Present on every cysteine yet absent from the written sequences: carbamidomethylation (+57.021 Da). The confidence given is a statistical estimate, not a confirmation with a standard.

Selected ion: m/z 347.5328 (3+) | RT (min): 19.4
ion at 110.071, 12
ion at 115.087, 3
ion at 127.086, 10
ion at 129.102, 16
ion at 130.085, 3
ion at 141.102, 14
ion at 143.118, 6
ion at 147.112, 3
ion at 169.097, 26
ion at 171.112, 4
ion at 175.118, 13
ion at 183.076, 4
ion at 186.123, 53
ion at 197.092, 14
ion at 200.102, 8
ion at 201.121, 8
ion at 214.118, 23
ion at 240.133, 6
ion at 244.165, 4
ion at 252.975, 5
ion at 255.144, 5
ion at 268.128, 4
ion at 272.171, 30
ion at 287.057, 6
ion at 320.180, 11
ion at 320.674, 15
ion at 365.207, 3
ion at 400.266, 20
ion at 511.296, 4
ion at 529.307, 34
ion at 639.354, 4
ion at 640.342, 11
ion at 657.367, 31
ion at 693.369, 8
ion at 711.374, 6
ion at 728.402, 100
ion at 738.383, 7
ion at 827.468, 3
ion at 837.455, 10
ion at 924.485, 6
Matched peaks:
y6: 728.402
a2: 186.123
y4: 529.307
y5: 657.367
y2: 272.171
b2: 214.118
y3: 400.266
y5-NH3(2+): 320.674
b2-NH3: 197.092
y1: 175.118
y5-H2O(2+): 320.180
y5-NH3: 640.342
int. AQ: 200.102
y6-NH3: 711.374
int. VA-CO: 143.118
y8-NH3: 924.485
y2-NH3: 255.144
y4-H2O: 511.296
int. VA: 171.112
y5-H2O: 639.354
y7: 827.468
Rank 1: VNVAQEKPR [very strong, 99%]
Modifications: none | Error: -0.8 ppm | Matched intensity: 72% | Cleavages seen: 7 of 8 | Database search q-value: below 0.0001 | Protein: RRM domain-containing protein (HMPREF9195_00380, A0AA87TFL9) | Location: 76-84 | Precursor neutral mass: 1039.577 Da

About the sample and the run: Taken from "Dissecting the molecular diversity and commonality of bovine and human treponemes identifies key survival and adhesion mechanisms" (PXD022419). Conditions of this sample: material: cell pellet. Protein cleavage by trypsin. MS/MS acquired on Q Exactive.